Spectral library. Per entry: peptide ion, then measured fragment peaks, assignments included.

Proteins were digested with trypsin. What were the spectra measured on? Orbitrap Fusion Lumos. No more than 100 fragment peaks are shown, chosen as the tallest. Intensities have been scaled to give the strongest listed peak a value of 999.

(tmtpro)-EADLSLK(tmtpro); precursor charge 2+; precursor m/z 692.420
202.488,18
226.810,25
226.825,226
230.170,294
233.186,17
235.964,15
248.193,24
295.199,19
305.214,162 cleaved tag
388.288,46
406.263,78 a1
434.256,335 b1
450.316,34
451.280,33
451.320,534 y1
460.311,21
477.293,18
505.293,155 b2
522.315,26
523.305,29
564.403,221 y2
620.320,677 b3
651.434,324 y3
657.360,47
664.394,31
683.413,83 precursor-H2O++
705.407,39 a4
724.425,24
733.404,323 b4
764.519,376 y4
792.442,28 a5
795.464,18
796.464,27
802.431,88 b5-H2O
820.435,339 b5
879.551,116 y5
888.517,19
905.522,52 a6
915.509,112 b6-H2O
933.520,236 b6
950.585,159 y6
951.534,33
980.807,18
983.612,18
986.958,19
1000.553,28
1079.179,18
1079.622,117
1136.656,30
1154.671,230
1155.934,22
1198.680,34
1208.686,57
1209.695,66
1210.694,100
1222.709,190
1226.708,868
1228.713,999
Confidence: very high, 99%

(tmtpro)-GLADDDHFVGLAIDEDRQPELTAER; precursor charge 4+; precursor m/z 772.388
110.071,446 immonium H
120.080,34 immonium F
175.118,132 y1
219.148,22
225.098,24 internal DH-CO
226.821,118
230.169,32
236.065,22
242.149,22 internal GLA
253.092,83 internal DH
257.139,28 internal HF-CO
285.134,39 internal HF
287.134,25 y2-NH3
304.163,21 y2
305.214,20 cleaved tag
341.217,17 internal VGLA
346.086,17 internal DDD
358.170,21 y3-NH3
362.234,28 b1
366.191,13
368.119,33 internal DDH
375.198,27 y3
400.160,43 internal DHF
447.324,13 a2
451.318,21
459.218,17 y4-NH3
475.318,90 b2
476.246,34 y4
491.747,71
500.753,525
514.750,884 b7++
550.294,327 y9++
574.286,154
588.284,336 b8++
589.330,104 y5
607.806,140 y10++
637.818,126 b9++
661.382,138 b4
666.328,172 b10++
672.328,359 y11++
733.037,79
758.387,72 b12++
768.134,72 precursor-NH3++++
776.408,187 b5
786.382,97 y13++
815.422,194 y7
821.901,205 y14++
878.443,125 y15++
890.433,53
891.434,999 b6
906.953,891 y16++
943.478,80 y8
956.488,845 y17++
977.471,90
978.140,117
1021.526,33
1028.493,51 b7
1030.021,524 y18++
1080.611,35
1081.110,52
1098.552,73 y19++
1156.065,22 y20++
1197.579,23 y10-NH3
1213.580,27 y21++
1224.578,18
1271.092,20 y22++
1271.598,35 y22++ iso1
1306.611,35 y23++
1323.642,21
1326.625,15 y11-NH3
1397.641,10
1398.637,18
1441.651,50 y12-NH3
1470.711,12
1554.732,13 y13-NH3
1555.727,18 y13-NH3 iso1
1625.766,14 y14-NH3
1626.775,18 y14-NH3 iso1
1638.784,16
1737.849,16
1738.862,24 y15-NH3
1795.864,12 y16-NH3
2981.714,30
Confidence: very high, 99%

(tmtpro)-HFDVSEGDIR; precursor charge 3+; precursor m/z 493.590
110.071,78 immonium H
120.081,259 immonium F
175.119,113 y1
207.642,182
212.103,31
221.640,94 b1++
226.822,358
263.103,37 internal FD
271.177,50 y2-NH3
287.674,40
288.202,635 y2
295.174,70 b2++
303.979,25
305.214,126 cleaved tag
345.224,28
352.687,999 b3++
379.217,38
388.224,60
388.288,31
392.253,31
402.222,30 b4++
414.279,115 a1
416.157,37
436.733,63 b5-H2O++
441.268,41
442.273,552 b1
451.320,82
460.251,117 y4
505.295,67
571.282,43 y5-H2O
589.293,81 y5
628.414,73
659.299,36 y6-NH3
676.324,290 y6
703.362,29
704.369,161 b3
745.557,41
768.467,39
775.392,144 y7
872.425,31
890.419,156 y8
990.574,25
1037.490,53 y9
Confidence: very high, 99%

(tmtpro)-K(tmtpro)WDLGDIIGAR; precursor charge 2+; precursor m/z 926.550
154.228,49
175.119,73 y1
186.397,49
226.822,999
226.834,76
230.170,133
235.042,43
269.952,51
358.717,43
418.295,52
468.279,48
529.345,661 y5
662.380,198 b6++
701.392,78 y7
717.423,62
718.925,86 b7++
737.514,136 b1
775.463,56 b8++
803.976,76 b9++
814.478,606 y8
918.038,145 precursor-NH3++
923.605,48 b2
1038.623,192 b3
1085.767,51
1115.588,110 y10
1323.760,283 b6
1519.755,54
1547.876,61
1622.931,133
1678.943,137
1690.963,197
1694.971,374
1695.975,610
1696.972,989
1724.954,75
Confidence: very high, 99%

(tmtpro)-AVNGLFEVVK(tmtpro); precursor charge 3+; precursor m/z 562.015
120.081,205 immonium F
153.473,62
185.092,133
226.811,282
226.827,999
228.365,78
230.170,61
256.044,57
295.166,119
315.191,65
323.696,95
330.685,75
404.883,57
418.297,165
451.319,362 y1
456.462,67
475.320,102 b2
550.387,380 y2
574.386,82
646.383,424 b4
649.459,84 y3
678.374,208
745.415,112
759.466,415 b5
761.411,109
825.409,112
850.063,67
948.830,60
Confidence: very high, 99%